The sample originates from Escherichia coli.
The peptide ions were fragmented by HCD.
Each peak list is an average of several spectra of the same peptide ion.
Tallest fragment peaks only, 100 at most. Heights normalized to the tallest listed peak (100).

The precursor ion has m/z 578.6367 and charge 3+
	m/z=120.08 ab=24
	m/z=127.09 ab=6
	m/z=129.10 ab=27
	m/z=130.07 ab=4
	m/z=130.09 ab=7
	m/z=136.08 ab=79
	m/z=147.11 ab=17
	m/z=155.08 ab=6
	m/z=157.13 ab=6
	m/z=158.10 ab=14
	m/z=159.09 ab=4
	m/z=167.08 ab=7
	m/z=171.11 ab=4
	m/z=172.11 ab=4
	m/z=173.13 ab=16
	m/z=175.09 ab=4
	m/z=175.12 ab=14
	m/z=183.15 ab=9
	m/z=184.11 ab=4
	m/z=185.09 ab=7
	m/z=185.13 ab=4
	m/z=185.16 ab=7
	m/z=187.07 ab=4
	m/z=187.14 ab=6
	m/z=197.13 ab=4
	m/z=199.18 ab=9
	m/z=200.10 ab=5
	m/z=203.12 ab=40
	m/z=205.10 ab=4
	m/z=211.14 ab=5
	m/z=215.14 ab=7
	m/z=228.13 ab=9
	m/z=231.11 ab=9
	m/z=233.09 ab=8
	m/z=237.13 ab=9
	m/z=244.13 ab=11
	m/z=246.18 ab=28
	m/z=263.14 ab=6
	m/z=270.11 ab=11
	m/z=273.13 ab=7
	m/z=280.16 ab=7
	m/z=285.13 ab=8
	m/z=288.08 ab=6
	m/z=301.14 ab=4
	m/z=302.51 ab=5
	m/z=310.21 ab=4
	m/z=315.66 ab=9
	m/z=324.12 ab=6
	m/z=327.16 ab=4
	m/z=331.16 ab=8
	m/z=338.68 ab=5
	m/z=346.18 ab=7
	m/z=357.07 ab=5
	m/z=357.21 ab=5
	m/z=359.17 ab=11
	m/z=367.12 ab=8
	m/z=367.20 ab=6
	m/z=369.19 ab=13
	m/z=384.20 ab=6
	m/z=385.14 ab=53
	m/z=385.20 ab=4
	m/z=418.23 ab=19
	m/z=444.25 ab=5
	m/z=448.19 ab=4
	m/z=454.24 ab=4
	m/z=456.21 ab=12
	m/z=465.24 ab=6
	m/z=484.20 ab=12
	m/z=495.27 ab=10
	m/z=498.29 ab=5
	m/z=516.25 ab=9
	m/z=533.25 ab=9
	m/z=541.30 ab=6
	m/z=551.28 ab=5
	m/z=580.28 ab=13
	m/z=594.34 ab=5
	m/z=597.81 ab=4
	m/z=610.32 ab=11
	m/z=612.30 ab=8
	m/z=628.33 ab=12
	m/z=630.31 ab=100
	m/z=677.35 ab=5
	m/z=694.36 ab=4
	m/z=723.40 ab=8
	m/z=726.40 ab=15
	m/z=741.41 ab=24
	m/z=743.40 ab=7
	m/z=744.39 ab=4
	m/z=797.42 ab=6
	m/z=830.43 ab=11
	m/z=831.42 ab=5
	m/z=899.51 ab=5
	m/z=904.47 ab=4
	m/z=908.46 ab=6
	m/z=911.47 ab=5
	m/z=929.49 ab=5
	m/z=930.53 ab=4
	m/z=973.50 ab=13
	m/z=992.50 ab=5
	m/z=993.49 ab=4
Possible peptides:
1. KDPSLSLYSIPDGDVK	0.99
Mods: none
Chemical formula: C77H124N18O27
Calculated monoisotopic mass: 1732.8883 Da
Matched intensity: 50%
Backbone bonds with an ion: 12 of 15
Stretches of unproven order: K1-D2, S4-L5, G13-D14
Labelled peaks:
630.31 → y6
136.08 → imm Y
385.14 → int PDGD
246.18 → y2
129.10 → y1-H2O
741.41 → b7
418.23 → y4
147.11 → y1
973.50 → b9-H2O
484.20 → int PDGDV
628.33 → b6
610.32 → b6-H2O
830.43 → y8
270.11 → int PDG
244.13 → b2
533.25 → y5
315.66 → y6^2
723.40 → b7-H2O
612.30 → y6-H2O
130.09 → y1-NH3
743.40 → y7
541.30 → b5
465.24 → y13^3
288.08 → int DGD
831.42 → y8 13C
498.29 → int PSLSL
993.49 → y9
904.47 → b8
744.39 → y7 13C